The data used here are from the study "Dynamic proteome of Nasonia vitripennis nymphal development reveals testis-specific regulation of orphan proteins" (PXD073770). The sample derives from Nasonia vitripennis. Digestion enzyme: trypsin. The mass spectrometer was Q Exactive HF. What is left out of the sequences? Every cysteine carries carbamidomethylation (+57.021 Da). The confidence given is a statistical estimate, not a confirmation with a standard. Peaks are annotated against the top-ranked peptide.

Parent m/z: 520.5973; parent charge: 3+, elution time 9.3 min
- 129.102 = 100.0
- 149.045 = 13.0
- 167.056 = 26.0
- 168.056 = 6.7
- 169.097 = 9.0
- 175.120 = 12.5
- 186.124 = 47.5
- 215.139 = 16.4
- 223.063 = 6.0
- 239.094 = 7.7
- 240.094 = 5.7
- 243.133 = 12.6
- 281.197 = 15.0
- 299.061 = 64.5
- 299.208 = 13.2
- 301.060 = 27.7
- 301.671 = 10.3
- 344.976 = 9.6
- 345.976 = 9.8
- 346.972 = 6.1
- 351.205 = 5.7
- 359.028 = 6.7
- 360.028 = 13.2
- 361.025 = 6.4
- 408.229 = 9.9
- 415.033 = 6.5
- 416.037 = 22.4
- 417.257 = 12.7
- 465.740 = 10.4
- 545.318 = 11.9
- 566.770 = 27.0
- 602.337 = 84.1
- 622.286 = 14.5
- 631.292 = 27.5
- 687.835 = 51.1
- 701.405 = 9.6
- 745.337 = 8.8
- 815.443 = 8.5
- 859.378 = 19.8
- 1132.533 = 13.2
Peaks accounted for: y1+ (175.120), y3+ (417.257), y4+ (545.318), y5+ (602.337), y5++ (301.671), y6+ (701.405), y6++ (351.205), y7+ (815.443), y7++ (408.229), y8++ (465.740), y10+ (1132.533), y10++ (566.770), y11++ (631.292), y12++ (687.835), b2+ (186.124), b3+ (299.208), b7+ (745.337), b8+ (859.378), y11-H2O++ (622.286), b2-NH3+ (169.097), b3-H2O+ (281.197), internal-LE-CO (215.139), internal-LE (243.133)
Match: GKLESDDNVGQNKR
Assignment confidence: secure, 99%
Modifications: none; Formula: C62H106N22O25; Calculated monoisotopic mass: 1558.7699 Da; Error: +0.1 ppm; Intensity explained: 57%; Backbone bonds with an ion: 10 of 13; From protein: Uncharacterized protein (A0A7M7Q3P4); Location: 172-185; Species: Nasonia vitripennis; Observed mass: 1558.770 Da; Order taken from the database: G1-K2, S5-D6, N12-K13